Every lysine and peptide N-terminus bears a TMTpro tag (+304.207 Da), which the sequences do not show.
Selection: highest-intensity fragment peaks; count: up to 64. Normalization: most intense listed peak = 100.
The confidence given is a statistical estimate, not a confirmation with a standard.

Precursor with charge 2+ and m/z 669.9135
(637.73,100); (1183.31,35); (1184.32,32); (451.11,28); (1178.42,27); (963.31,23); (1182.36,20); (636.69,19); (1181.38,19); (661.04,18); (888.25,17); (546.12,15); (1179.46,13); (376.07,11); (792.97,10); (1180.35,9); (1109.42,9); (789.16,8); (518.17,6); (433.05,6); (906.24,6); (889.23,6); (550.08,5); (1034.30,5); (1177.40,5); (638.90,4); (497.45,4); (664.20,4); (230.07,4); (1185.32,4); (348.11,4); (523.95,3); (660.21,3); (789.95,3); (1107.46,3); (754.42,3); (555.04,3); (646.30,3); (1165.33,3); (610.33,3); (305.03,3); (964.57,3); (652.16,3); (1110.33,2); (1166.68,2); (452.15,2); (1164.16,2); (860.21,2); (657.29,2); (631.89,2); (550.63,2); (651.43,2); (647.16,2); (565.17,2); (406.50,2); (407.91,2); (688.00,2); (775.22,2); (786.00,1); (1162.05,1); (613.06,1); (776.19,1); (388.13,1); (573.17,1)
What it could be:
- AGLENVK, probability 0.95
Theoretical neutral mass: 1337.8164 Da; Matched intensity: 24%; Bond coverage: 6 of 6; Residues the ladder does not order: none
Peaks accounted for: 451.11: y(1), 550.08: y(2), 664.20: y(3), 906.24: y(5), 963.31: y(6), 376.07: b(1), 546.12: b(3), 789.16: b(5), 888.25: b(6), 775.22: y(4)-H2O, 348.11: a(1), 518.17: a(3), 452.15: y(1) iso1

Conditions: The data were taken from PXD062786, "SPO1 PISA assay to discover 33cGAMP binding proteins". Derived from Bacillus phage SPO1. Experimental condition: material: phage-infected cell lysate; extract: soluble protein after heat treatment (PISA); multiplexed conditions: buffer control, 3′3′-cGAMP 200 µM, 3′3′-cGG 200 µM; heat gradient 48–58 °C. Enzyme used for proteolysis: trypsin. Fragment spectra were generated by CID and measured on Orbitrap Eclipse. Fragment tolerance: 0.5 m/z.